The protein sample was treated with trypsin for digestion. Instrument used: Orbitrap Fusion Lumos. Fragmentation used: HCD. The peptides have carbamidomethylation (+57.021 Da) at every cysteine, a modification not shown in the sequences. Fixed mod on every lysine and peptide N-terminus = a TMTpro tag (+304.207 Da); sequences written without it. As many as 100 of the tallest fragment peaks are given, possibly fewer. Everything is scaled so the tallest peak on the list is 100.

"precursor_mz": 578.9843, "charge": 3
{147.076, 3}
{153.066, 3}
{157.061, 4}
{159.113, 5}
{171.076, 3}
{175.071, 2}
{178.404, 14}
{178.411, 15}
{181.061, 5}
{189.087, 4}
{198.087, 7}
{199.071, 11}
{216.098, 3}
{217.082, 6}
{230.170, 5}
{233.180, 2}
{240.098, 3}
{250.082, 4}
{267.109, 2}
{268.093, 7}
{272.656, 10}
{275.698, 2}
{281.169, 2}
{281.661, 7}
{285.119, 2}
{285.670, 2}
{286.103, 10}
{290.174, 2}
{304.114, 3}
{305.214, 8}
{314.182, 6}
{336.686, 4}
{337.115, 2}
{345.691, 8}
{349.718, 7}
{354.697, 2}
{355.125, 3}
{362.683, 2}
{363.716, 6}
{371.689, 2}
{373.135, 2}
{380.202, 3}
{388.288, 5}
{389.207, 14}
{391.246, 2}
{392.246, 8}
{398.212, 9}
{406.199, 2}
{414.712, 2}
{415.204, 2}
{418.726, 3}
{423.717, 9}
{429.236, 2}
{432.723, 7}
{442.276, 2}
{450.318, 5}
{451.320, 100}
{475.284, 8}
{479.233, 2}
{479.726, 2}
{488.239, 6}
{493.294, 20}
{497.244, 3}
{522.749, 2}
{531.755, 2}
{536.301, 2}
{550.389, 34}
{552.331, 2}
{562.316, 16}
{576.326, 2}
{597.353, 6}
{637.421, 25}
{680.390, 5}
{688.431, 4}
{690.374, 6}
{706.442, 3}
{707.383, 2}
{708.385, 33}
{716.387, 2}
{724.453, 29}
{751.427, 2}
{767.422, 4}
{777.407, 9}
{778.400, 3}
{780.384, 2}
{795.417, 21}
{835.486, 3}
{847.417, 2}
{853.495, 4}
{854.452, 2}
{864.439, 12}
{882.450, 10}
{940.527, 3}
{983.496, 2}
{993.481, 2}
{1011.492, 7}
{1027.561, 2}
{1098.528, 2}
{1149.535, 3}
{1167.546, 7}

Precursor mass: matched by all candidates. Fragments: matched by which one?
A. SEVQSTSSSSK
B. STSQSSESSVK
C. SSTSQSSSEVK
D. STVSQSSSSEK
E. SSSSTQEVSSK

B
How many b and y ions does each candidate match? 2 for A, 15 for B, 8 for C, 3 for D and 6 for E.

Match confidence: secure
Fragment matches:
147.076  int SS-CO
157.061  int SS-H2O
171.076  int TS-H2O
175.071  int SS
189.087  int TS
198.087  int SQ-H2O
199.071  int SE-H2O
216.098  int SQ
217.082  int SE
275.698  y2++
286.103  int SSE-H2O
304.114  int SSE
305.214  tag ion
392.246  b1
451.320  y1
475.284  b2-H2O
493.294  b2
550.389  y2
552.331  a3
562.316  b3-H2O
637.421  y3
680.390  a4
690.374  b4-H2O
706.442  y4-H2O
708.385  b4
724.453  y4
767.422  a5
777.407  b5-H2O
795.417  b5
835.486  y5-H2O
853.495  y5
854.452  a6
864.439  b6-H2O
882.450  b6
940.527  y6
983.496  a7
993.481  b7-H2O
1011.492  b7
1027.561  y7
1098.528  b8
1167.546  b9-H2O